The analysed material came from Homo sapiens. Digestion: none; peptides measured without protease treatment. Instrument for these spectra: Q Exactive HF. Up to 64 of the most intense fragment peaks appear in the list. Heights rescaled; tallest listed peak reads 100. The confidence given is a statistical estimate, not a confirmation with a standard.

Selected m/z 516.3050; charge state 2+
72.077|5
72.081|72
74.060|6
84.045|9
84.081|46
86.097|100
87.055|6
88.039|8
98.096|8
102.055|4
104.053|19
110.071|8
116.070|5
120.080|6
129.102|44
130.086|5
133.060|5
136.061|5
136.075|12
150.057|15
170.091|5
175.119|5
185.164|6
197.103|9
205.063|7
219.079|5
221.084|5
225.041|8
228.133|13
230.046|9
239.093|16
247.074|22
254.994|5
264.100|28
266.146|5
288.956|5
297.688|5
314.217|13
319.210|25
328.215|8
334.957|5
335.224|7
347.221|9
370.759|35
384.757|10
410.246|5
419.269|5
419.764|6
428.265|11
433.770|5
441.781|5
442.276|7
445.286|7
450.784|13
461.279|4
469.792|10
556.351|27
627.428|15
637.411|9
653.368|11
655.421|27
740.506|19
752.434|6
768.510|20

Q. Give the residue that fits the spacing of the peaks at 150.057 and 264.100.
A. The gap comes to 114.043. The residue that fits is asparagine (N), residue mass 114.043.

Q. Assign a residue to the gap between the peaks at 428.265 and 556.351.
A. The residue mass of lysine (K) is 128.095, which matches the gap of 128.086.

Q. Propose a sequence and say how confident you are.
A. GRITKVLNM (prob. 0.99)

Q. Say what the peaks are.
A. 72.08 = imm. V | 74.06 = imm. T | 84.08 = imm. K-NH3 | 86.10 = imm. L/I | 87.06 = imm. N | 104.05 = imm. M | 150.06 = y1 | 197.10 = b2-NH3 | 228.13 = int LN | 247.07 = y2-NH3 | 264.10 = y2 | 319.21 = b6-H2O++ | 328.22 = b6++ | 384.76 = b7++ | 410.25 = b4-H2O | 428.27 = b4 | 441.78 = b8++ | 556.35 = b5 | 627.43 = a6 | 637.41 = b6-H2O | 655.42 = b6 | 740.51 = a7 | 768.51 = b7

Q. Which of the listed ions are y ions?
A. y1 and y2.